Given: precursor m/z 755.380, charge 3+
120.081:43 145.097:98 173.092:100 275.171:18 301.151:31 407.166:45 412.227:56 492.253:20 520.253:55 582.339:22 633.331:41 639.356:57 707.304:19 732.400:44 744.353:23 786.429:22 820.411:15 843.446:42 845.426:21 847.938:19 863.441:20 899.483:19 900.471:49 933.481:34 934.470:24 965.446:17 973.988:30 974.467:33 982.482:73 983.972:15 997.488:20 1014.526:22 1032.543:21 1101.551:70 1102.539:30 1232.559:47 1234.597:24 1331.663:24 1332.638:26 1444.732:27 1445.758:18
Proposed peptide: TAQPGDHILVMSNGGFGGIHQK, 0.99
Mods: none | Chemical formula: C98H154N30O30S | Calculated mass: 2263.1168 Da | Cleavages seen: 16 of 21 | From protein: UDP-N-acetylmuramate--L-alanyl-gamma-D-glutamyl-meso-2,6-diaminoheptandioate ligase (mpl, P37773) | Taxon: Escherichia coli | Observed mass: 2263.118 Da | Residues whose order the peaks leave open: T1-A2, P4-D6, G18-I19, Q21-K22
Matched peaks: 120.081 F immonium, 145.097 a2, 173.092 b2, 275.171 y2, 301.151 b3, 407.166 int(PGDH), 412.227 y3, 520.253 int(PGDHI), 582.339 y5, 633.331 int(PGDHIL), 639.356 y6, 707.304 b7, 786.429 y7, 843.446 y8, 847.938 y16^2+, 900.471 y9, 933.481 b9, 973.988 y19-17^2+, 982.482 y19^2+, 997.488 y10-17, 1014.526 y10, 1032.543 b10, 1101.551 y11, 1331.663 y13, 1444.732 y14

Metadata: Species listed for the study: Escherichia coli and Saccharomyces cerevisiae. The protease here was trypsin. MS/MS on Orbitrap Exploris 480, fragmentation by HCD.